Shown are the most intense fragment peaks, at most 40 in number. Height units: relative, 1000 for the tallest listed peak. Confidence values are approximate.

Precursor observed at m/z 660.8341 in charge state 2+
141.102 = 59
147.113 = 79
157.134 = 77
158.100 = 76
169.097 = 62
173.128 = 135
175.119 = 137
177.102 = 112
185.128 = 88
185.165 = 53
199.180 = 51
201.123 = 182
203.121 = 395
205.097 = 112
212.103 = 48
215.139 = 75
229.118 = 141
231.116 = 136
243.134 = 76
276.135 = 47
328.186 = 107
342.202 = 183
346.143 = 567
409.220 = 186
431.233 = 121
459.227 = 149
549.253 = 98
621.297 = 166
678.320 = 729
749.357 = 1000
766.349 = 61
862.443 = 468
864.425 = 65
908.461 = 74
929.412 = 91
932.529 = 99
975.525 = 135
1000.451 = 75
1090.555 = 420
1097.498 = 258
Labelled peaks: 175.119 [y1 +R] | 409.220 [y3 +AY] | 621.297 [y5 +PD] | 678.320 [y6 +G] | 749.357 [y7 +A] | 862.443 [y8 +L] | 975.525 [y9 +L] | 1090.555 [y10 +D] | 231.116 [b2 +MV] | 346.143 [b3 +D] | 459.227 [b4 +L] | 203.121 [a2] | 431.233 [a4] | 157.134 [int. LA-CO] | 185.128 [int. LA] | 201.123 [int. DL-CO] | 229.118 [int. DL] | 328.186 [int. VDL] | 342.202 [int. DLL]
Candidate: MVDLLAGPDAYR 99%
PTMs: none
Elemental formula: C58H93N15O18S
Calculated monoisotopic mass: 1319.6544 Da
Precursor mass error: -0.5 ppm
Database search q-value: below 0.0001
From protein: Mitochondrial tRNA methylthiotransferase CDK5RAP1 (Cdk5rap1, Q8BTW8)
Protein positions: 197-208
Taxon: Mus musculus
Observed mass: 1319.654 Da

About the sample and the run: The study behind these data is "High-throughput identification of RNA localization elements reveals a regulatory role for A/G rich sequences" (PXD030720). Sample species: Mus musculus. Recorded for this sample: material: RNA pull-down eluate from differentiated neuronal cell lysate; extract: desthiobiotinylated RNA affinity purification. Enzyme used for proteolysis: trypsin. The experiment used Q Exactive HF as its mass spectrometer. Fragments with a clear isotope pattern were recalculated as singly charged ions.